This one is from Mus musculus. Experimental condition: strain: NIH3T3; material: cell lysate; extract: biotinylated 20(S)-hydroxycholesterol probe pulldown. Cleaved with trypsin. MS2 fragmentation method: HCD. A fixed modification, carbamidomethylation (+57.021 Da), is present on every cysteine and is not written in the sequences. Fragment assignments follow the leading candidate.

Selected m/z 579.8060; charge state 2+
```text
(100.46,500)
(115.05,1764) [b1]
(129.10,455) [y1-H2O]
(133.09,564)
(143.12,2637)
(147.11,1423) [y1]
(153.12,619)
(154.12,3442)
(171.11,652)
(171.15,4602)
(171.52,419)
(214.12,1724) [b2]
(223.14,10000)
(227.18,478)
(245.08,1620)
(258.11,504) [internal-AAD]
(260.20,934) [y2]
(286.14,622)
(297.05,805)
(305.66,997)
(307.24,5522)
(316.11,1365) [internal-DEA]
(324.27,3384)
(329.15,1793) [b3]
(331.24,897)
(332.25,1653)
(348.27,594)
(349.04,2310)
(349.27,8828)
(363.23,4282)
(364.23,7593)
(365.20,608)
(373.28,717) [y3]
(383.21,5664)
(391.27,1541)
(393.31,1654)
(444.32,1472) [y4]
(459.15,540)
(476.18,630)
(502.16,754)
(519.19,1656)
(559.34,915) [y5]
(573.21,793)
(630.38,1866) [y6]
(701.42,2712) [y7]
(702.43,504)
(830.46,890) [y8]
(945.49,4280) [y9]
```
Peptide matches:
1. (+43.01)-AVDEAADALLK, 80%
Precursor neutral mass: 1157.597 Da